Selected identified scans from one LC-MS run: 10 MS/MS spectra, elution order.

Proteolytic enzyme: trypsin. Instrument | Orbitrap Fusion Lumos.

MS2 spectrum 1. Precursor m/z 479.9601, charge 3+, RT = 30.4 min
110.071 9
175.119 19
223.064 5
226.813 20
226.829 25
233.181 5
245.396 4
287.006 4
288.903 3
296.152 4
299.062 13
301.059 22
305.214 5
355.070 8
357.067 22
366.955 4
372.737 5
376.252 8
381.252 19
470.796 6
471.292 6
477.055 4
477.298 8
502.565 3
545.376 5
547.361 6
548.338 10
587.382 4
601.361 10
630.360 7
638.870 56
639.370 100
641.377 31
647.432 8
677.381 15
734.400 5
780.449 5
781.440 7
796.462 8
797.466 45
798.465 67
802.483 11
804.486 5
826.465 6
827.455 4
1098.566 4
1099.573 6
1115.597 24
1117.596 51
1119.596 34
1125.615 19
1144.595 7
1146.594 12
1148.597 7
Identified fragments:
| m/z | ion |
|---|---|
| 175.119 | y1+ +R |
| 381.252 | y4++ +GPK[+304.2071] |
| 376.252 | b1+ +[+304.2071]-A |
| 477.298 | b2+ +T |
| 548.338 | b3+ +A |
| 677.381 | b4+ +E |
| 734.400 | b5+ +G |
| 372.737 | y4-NH3++ |
| 305.214 | intact tag |
Top candidate: [+304.2071]-ATAEGPK[+304.2071]R (90%)
Monoisotopic mass: 1436.8597 Da

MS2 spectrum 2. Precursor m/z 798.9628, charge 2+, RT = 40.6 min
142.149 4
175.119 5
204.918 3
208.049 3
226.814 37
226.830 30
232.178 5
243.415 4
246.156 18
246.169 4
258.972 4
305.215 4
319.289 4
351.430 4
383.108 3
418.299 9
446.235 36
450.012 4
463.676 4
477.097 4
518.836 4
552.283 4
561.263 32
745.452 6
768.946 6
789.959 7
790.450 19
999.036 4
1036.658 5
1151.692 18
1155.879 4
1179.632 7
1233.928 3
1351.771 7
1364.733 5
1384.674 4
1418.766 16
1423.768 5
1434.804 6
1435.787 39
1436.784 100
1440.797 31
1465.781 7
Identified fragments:
| m/z | ion |
|---|---|
| 175.119 | y1+ +R |
| 246.156 | y2+ +A |
| 446.235 | y4+ +AE |
| 561.263 | y5+ +D |
| 1179.632 | y8+ +AK[+304.2071]D |
| 418.299 | b1+ +[+304.2071]-L |
| 1036.658 | b4+ +AK[+304.2071]D |
| 518.836 | b4++ |
| 1151.692 | b5+ +D |
| 1351.771 | b7+ +AE |
| 789.959 | p-H2O++ |
| 790.450 | p-NH3++ |
| 305.215 | intact tag |
Top candidate: [+304.2071]-LAK[+304.2071]DDAEAR (98%)
Monoisotopic mass: 1595.9128 Da

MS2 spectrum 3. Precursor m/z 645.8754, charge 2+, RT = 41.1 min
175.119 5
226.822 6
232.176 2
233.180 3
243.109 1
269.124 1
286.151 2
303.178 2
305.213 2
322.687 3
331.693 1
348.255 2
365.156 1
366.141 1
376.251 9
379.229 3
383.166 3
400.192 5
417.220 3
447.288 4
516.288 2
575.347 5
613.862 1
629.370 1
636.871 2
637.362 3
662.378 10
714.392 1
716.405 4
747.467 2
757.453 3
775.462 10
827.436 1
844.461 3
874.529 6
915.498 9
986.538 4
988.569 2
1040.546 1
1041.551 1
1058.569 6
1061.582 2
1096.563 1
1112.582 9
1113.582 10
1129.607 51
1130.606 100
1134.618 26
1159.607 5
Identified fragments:
| m/z | ion |
|---|---|
| 175.119 | y1+ +R |
| 303.178 | y2+ +Q |
| 417.220 | y3+ +N |
| 516.288 | y4+ +V |
| 629.370 | y5+ +L |
| 716.405 | y6+ +S |
| 844.461 | y7+ +Q |
| 915.498 | y8+ +A |
| 376.251 | b1+ +[+304.2071]-A |
| 447.288 | b2+ +A |
| 575.347 | b3+ +Q |
| 662.378 | b4+ +S |
| 775.462 | b5+ +L |
| 874.529 | b6+ +V |
| 988.569 | b7+ +N |
| 286.151 | y2-NH3+ |
| 400.192 | y3-NH3+ |
| 827.436 | y7-NH3+ |
| 757.453 | b5-H2O+ |
| 348.255 | a1+ |
| 747.467 | a5+ |
| 636.871 | p-H2O++ |
| 637.362 | p-NH3++ |
| 305.213 | intact tag |
Top candidate: [+304.2071]-AAQSLVNQR (99%)
Monoisotopic mass: 1289.7376 Da

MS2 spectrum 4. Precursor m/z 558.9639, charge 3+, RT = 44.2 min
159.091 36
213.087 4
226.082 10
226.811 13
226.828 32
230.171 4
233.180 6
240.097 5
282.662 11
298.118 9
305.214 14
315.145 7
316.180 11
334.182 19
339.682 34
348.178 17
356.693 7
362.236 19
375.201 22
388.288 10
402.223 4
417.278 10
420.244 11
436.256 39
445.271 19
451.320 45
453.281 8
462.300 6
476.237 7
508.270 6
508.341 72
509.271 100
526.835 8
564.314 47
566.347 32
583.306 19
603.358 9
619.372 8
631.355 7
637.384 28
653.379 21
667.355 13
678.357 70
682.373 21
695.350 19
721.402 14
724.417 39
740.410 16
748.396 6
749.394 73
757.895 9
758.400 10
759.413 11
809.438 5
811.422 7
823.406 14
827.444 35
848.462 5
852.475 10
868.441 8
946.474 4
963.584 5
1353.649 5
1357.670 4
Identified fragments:
| m/z | ion |
|---|---|
| 451.320 | y1+ +K[+304.2071] |
| 508.341 | y2+ +G |
| 637.384 | y3+ +E |
| 724.417 | y4+ +S |
| 852.475 | y5+ +Q |
| 362.236 | b1+ +[+304.2071]-G |
| 509.271 | b2+ +M[+15.9949] |
| 695.350 | b3+ +W |
| 823.406 | b4+ +Q |
| 619.372 | y3-H2O+ |
| 445.271 | b2-CH4SO+ |
| 631.355 | b3-CH4SO+ |
| 759.413 | b4-CH4SO+ |
| 667.355 | a3+ |
| 159.091 | imm(W) |
| 305.214 | intact tag |
Top candidate: [+304.2071]-GM[+15.9949]WQQSEGK[+304.2071] (99%)
Monoisotopic mass: 1673.8692 Da

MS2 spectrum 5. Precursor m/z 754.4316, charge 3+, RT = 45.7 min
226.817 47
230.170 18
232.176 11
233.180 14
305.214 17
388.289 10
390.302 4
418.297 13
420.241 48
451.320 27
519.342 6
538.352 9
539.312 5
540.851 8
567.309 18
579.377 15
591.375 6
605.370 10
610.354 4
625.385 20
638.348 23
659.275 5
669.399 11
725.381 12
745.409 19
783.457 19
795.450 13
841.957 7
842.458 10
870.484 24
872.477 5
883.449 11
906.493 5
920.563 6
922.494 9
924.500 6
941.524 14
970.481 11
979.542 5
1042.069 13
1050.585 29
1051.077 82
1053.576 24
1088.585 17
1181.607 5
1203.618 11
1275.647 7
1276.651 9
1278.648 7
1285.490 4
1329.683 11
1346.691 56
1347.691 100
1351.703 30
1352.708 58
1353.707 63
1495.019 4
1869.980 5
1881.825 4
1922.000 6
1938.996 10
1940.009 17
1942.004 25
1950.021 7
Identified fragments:
| m/z | ion |
|---|---|
| 451.320 | y1+ +K[+304.2071] |
| 579.377 | y2+ +Q |
| 795.450 | y4+ +SE |
| 924.500 | y5+ +E |
| 1181.607 | y7+ +EQ |
| 922.494 | y10++ +TK[+304.2071]E |
| 418.297 | b1+ +[+304.2071]-L |
| 519.342 | b2+ +T |
| 540.851 | b4++ +K[+304.2071]E |
| 605.370 | b5++ +E |
| 669.399 | b6++ +Q |
| 841.957 | b9++ +ESE |
| 906.493 | y5-H2O+ |
| 390.302 | a1+ |
| 305.214 | intact tag |
| 842.458 | b9++ 13C |
Top candidate: [+304.2071]-LTK[+304.2071]EEQESEQK[+304.2071] (90%)
Monoisotopic mass: 2260.2732 Da
Likely interfering peptide: [+304.2071]-DFASGTSSK[+304.2071] (2+, m/z 754.41): y2+ 538.352, b2+ 567.309, y3+ 625.385, b3+ 638.348, b4+ 725.381, y5+ 783.457, y6+ 870.484, b6+ 883.449, y7+ 941.524, b7+ 970.481, y8+ 1088.585

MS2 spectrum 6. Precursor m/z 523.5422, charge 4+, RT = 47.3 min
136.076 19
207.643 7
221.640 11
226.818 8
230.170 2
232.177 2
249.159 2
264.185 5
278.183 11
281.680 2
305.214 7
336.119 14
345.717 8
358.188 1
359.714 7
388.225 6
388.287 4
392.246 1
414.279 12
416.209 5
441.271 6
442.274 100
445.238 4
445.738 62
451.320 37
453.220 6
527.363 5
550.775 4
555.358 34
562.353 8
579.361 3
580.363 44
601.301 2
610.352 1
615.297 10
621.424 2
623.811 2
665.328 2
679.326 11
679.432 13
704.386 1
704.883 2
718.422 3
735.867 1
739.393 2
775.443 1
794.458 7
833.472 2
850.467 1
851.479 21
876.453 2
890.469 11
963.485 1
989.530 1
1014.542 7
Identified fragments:
| m/z | ion |
|---|---|
| 451.320 | y1+ +K[+304.2071] |
| 621.424 | y3+ +VA |
| 392.246 | b1+ +[+304.2071]-S |
| 610.352 | b3+ +FA |
| 739.393 | b4+ +E |
| 876.453 | b5+ +H |
| 963.485 | b6+ +S |
| 550.775 | b7++ +H |
| 615.297 | b8++ +E |
| 679.326 | b9++ +Q |
| 453.220 | b9+++ |
| 735.867 | b10++ +L |
| 305.214 | intact tag |
Top candidate: [+304.2071]-SFAEHSHEQLVAK[+304.2071] (90%)
Monoisotopic mass: 2090.1406 Da
Likely interfering peptide: [+304.2071]-HIYGDVEK[+304.2071] (3+, m/z 523.64): b2+ 555.358, y2+ 580.363, y3+ 679.432, b3+ 718.422, b4+ 775.443, y4+ 794.458, y5+ 851.479, b5+ 890.469, b6+ 989.530, y6+ 1014.542

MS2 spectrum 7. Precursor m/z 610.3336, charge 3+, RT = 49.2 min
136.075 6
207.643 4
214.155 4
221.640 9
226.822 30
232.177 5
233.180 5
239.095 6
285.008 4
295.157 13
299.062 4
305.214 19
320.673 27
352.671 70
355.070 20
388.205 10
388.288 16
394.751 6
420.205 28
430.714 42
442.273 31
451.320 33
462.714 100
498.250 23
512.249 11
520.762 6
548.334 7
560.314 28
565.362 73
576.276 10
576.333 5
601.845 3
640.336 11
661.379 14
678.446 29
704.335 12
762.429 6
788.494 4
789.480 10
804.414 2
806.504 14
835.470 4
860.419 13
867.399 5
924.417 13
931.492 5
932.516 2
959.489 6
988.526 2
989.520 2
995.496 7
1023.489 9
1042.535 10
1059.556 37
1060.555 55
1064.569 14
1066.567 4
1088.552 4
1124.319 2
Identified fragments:
| m/z | ion |
|---|---|
| 451.320 | y1+ +K[+304.2071] |
| 565.362 | y2+ +N |
| 678.446 | y3+ +I |
| 806.504 | y4+ +Q |
| 442.273 | b1+ +[+304.2071]-H |
| 221.640 | b1++ |
| 295.157 | b2++ +M[+15.9949] |
| 704.335 | b3+ +D |
| 352.671 | b3++ |
| 867.399 | b4+ +Y |
| 924.417 | b5+ +G |
| 462.714 | b5++ |
| 1023.489 | b6+ +V |
| 512.249 | b6++ |
| 576.276 | b7++ +Q |
| 548.334 | y2-NH3+ |
| 788.494 | y4-H2O+ |
| 789.480 | y4-NH3+ |
| 640.336 | b3-CH4SO+ |
| 860.419 | b5-CH4SO+ |
| 959.489 | b6-CH4SO+ |
| 995.496 | a6+ |
| 136.075 | imm(Y) |
| 305.214 | intact tag |
Top candidate: [+304.2071]-HM[+15.9949]DYGVQINK[+304.2071] (99%)
Monoisotopic mass: 1827.9798 Da

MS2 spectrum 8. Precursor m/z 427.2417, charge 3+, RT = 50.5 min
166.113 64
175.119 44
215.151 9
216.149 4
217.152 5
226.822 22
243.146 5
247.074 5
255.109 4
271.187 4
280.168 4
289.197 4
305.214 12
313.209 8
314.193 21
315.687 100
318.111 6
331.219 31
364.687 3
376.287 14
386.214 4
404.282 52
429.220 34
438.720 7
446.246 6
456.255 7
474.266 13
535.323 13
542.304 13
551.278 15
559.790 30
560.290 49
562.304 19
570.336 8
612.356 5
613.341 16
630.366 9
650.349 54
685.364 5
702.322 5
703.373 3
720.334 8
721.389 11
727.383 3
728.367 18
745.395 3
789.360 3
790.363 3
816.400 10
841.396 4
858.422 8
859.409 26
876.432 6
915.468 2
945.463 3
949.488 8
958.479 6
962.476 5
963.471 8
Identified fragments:
| m/z | ion |
|---|---|
| 175.119 | y1+ +R |
| 331.219 | y2+ +R |
| 166.113 | y2++ |
| 446.246 | y3+ +D |
| 280.168 | y4++ +I |
| 630.366 | y5+ +A |
| 315.687 | y5++ |
| 745.395 | y6+ +D |
| 876.432 | y7+ +M |
| 438.720 | y7++ |
| 404.282 | b1+ +[+304.2071]-V |
| 535.323 | b2+ +M |
| 650.349 | b3+ +D |
| 721.389 | b4+ +A |
| 949.488 | b6+ +ID |
| 313.209 | y2-H2O+ |
| 314.193 | y2-NH3+ |
| 429.220 | y3-NH3+ |
| 542.304 | y4-NH3+ |
| 612.356 | y5-H2O+ |
| 613.341 | y5-NH3+ |
| 727.383 | y6-H2O+ |
| 728.367 | y6-NH3+ |
| 364.687 | y6-NH3++ |
| 858.422 | y7-H2O+ |
| 859.409 | y7-NH3+ |
| 703.373 | b4-H2O+ |
| 376.287 | a1+ |
| 247.074 | internal-MD |
| 318.111 | internal-MDA |
| 456.255 | internal-AIDR |
| 305.214 | intact tag |
Top candidate: [+304.2071]-VMDAIDRR (99%)
Monoisotopic mass: 1278.7039 Da

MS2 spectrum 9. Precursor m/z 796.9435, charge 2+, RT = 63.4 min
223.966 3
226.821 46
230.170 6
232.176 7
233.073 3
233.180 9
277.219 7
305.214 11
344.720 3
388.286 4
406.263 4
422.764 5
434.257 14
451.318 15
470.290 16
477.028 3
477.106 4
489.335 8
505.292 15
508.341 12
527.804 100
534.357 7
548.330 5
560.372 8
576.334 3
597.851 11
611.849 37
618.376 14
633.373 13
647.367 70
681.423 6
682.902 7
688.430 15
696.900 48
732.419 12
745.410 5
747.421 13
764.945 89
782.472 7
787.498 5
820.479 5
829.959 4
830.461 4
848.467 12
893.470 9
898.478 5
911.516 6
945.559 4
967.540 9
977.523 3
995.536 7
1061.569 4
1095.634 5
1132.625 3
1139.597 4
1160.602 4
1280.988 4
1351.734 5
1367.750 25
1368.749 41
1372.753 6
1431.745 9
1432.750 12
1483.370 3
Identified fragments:
| m/z | ion |
|---|---|
| 451.318 | y1+ +K[+304.2071] |
| 434.257 | b1+ +[+304.2071]-E |
| 505.292 | b2+ +A |
| 618.376 | b3+ +L |
| 747.421 | b4+ +E |
| 848.467 | b5+ +T |
| 995.536 | b6+ +F |
| 534.357 | y2-CH4SO+ |
| 681.423 | y3-CH4SO+ |
| 782.472 | y4-CH4SO+ |
| 911.516 | y5-CH4SO+ |
| 1095.634 | y7-CH4SO+ |
| 830.461 | b5-H2O+ |
| 977.523 | b6-H2O+ |
| 406.263 | a1+ |
| 967.540 | a6+ |
| 764.945 | p-CH4SO++ |
| 305.214 | intact tag |
Top candidate: [+304.2071]-EALETFM[+15.9949]K[+304.2071] (90%)
Monoisotopic mass: 1591.8777 Da

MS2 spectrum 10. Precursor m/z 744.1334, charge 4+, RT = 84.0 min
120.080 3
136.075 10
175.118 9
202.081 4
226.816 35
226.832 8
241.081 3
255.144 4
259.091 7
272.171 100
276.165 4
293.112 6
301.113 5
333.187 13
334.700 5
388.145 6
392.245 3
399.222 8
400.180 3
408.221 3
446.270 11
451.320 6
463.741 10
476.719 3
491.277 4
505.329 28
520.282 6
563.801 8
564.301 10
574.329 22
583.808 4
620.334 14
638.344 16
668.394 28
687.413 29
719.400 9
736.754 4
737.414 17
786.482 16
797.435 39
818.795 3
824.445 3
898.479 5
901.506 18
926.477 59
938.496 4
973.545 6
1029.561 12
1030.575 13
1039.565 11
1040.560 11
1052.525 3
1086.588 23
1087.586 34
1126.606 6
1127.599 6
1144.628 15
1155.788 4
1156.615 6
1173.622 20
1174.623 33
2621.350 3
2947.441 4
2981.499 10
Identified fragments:
| m/z | ion |
|---|---|
| 175.118 | y1+ +R |
| 620.334 | y6+ |
| 719.400 | y7+ +V |
| 1144.628 | y12+ |
| 491.277 | b2+ +[+304.2071]-DA |
| 638.344 | b3+ +F |
| 737.414 | b4+ +V |
| 824.445 | b5+ +S |
| 1052.525 | b7+ +NN |
| 901.506 | y9-H2O+ |
| 1029.561 | y11-H2O+ |
| 1127.599 | y12-NH3+ |
| 564.301 | y12-NH3++ |
| 392.245 | a1+ |
| 120.080 | imm(F) |
| 136.075 | imm(Y) |
Top candidate: [+304.2071]-DAFVSNNYDSLDALPAGSIVGTSSLR (90%)
Monoisotopic mass: 2972.5052 Da